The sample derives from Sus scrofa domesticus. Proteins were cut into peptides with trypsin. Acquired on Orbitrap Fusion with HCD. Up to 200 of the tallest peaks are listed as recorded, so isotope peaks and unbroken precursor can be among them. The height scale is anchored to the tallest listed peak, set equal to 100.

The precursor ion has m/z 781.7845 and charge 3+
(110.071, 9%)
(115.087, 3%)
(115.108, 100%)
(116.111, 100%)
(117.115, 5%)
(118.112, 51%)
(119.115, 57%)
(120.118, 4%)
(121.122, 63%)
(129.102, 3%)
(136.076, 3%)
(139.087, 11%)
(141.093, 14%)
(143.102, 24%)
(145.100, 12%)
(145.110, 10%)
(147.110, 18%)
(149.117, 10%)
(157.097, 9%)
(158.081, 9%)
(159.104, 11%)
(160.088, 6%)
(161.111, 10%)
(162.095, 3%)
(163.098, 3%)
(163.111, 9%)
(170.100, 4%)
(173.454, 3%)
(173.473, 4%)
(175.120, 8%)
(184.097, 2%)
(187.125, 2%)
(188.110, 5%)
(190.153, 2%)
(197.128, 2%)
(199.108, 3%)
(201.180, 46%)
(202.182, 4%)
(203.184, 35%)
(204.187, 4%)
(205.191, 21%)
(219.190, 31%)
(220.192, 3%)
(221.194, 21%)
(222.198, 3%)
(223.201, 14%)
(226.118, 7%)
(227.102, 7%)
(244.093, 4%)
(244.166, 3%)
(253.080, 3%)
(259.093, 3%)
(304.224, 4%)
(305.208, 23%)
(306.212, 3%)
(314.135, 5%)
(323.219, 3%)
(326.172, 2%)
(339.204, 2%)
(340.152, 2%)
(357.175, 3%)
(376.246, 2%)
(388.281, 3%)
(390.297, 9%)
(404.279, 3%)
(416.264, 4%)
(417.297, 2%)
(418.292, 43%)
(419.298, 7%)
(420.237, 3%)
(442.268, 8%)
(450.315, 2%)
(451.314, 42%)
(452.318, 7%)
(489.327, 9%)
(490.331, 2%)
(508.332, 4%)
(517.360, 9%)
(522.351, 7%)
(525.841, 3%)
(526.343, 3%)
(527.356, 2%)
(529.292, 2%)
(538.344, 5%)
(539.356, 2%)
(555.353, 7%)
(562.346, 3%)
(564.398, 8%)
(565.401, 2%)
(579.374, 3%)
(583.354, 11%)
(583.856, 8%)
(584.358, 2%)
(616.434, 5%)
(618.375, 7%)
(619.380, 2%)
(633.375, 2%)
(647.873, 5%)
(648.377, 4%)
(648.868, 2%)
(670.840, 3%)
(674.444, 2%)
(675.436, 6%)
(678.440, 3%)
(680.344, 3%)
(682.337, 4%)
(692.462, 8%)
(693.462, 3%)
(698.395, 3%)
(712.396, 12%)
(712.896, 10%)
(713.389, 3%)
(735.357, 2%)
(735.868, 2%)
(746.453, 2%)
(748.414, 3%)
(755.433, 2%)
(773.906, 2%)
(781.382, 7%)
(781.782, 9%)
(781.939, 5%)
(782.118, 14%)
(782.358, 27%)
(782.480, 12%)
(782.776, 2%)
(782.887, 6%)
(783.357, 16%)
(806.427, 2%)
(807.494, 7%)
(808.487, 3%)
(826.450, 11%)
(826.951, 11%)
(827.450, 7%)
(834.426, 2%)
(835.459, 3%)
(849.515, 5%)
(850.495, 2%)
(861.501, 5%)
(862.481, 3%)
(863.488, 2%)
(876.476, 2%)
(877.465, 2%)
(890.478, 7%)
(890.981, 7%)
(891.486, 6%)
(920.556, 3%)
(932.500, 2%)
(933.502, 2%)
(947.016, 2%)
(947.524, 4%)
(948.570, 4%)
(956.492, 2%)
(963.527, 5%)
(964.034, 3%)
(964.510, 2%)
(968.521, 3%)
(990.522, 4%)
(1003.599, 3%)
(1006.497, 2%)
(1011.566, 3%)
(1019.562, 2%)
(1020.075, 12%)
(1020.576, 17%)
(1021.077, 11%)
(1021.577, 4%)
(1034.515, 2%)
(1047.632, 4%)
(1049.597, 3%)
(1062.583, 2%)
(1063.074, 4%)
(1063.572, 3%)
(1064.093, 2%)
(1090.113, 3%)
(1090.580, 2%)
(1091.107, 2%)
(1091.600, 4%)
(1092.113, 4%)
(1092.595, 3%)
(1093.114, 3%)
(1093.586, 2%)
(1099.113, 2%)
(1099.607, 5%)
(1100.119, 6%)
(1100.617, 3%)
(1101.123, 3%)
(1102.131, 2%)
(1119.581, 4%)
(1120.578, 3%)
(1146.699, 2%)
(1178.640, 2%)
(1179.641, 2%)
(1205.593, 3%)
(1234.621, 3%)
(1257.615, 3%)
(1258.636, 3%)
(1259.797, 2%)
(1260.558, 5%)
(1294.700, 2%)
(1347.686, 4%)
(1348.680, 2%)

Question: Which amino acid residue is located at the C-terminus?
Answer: Lysine, written K.

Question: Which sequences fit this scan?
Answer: (itraq8)-IAEK(itraq8)DEEIDQLK(itraq8) (prob. 99%)

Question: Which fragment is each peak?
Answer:
y1: 451.314
y2: 564.398
y3: 692.462
y4: 807.494
y5: 920.556
y6: 1049.597
y7: 1178.640
y11++: 963.527
b1: 418.292
b2: 489.327
b3: 618.375
b4++: 525.841
b5++: 583.354
b6++: 647.873
b7++: 712.396
b9++: 826.450
b10++: 890.478
b11++: 947.016
y3-H2O: 674.444
y3-NH3: 675.436
a1: 390.297
parent+++: 781.782
int(IDQ): 357.175
int(AEK(itraq8)D): 748.414
reporter ion: 115.108
reporter ion: 116.111
reporter ion: 117.115
reporter ion: 118.112
reporter ion: 119.115
reporter ion: 120.118
reporter ion: 121.122
b1 M+1: 419.298
y1 M+1: 452.318
b2 M+1: 490.331
b4++ M+1: 526.343
y2 M+1: 565.401
b5++ M+1: 583.856
b5++ M+2: 584.358
b3 M+1: 619.380
b6++ M+1: 648.377
y3 M+1: 693.462
b7++ M+1: 712.896
parent+++ M+1: 782.118
b9++ M+1: 826.951
b9++ M+2: 827.450
b10++ M+1: 890.981
b10++ M+2: 891.486
b11++ M+1: 947.524
y11++ M+1: 964.034
y7 M+1: 1179.641

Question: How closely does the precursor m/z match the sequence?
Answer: Calc. m/z 781.7893, error -6.2 ppm.